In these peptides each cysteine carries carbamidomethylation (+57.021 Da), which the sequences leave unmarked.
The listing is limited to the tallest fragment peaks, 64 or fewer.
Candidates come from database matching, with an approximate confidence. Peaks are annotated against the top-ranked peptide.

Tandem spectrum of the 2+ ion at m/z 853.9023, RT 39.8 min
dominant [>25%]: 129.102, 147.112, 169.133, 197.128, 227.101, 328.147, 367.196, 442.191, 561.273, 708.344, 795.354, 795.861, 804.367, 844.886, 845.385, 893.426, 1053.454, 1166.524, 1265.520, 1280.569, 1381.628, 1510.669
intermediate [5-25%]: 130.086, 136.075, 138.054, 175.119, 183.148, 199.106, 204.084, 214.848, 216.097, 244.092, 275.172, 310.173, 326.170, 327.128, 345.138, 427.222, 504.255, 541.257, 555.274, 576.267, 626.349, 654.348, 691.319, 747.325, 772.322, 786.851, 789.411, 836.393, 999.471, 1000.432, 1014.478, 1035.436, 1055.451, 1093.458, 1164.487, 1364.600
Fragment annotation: 147.112 is y1 +K, 310.173 is y2 +Y, 367.196 is y3 +G, 504.255 is y4 +H, 561.273 is y5 +G, 708.344 is y6 +F, 836.393 is y7 +Q, 893.426 is y8 +G, 1053.454 is y9 +C, 1166.524 is y10 +I, 1280.569 is y11 +N, 1381.628 is y12 +T, 691.319 is y12^2, 1510.669 is y13 +E, 804.367 is y14^2 +P, 197.128 is b2 +VP, 326.170 is b3 +E, 427.222 is b4 +T, 541.257 is b5 +N, 654.348 is b6 +I, 129.102 is y1-H2O, 130.086 is y1-NH3, 1364.600 is y12-NH3, 747.325 is y13-NH3^2, 795.354 is y14-H2O^2, 795.861 is y14-NH3^2, 772.322 is b14-NH3^2, 169.133 is a2, 626.349 is a6, 844.886 is p-H2O^2, 845.385 is p-NH3^2, 199.106 is internal PE-CO, 216.097 is internal TN, 227.101 is internal PE, 327.128 is internal ETN-H2O, 328.147 is internal PET, 345.138 is internal ETN, 442.191 is internal PETN, 555.274 is internal PETNI, 136.075 is Imm-Y
ID: VPETNICGQFGHGYK
Estimated confidence: almost certain, 99%
Other possibilities: none close
PTMs: only the fixed ones
Calculated monoisotopic mass: 1705.7882 Da
Error: +1.1 ppm
Share of listed intensity explained: 84%
Bond coverage: 14 of 14
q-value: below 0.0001
Measured neutral mass: 1705.790 Da
Order not shown by the fragments: none

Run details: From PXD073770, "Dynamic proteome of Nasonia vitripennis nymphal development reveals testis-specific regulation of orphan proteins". Material from Nasonia vitripennis was analysed. Digestion was done with trypsin. Mass spectrometer: Q Exactive HF.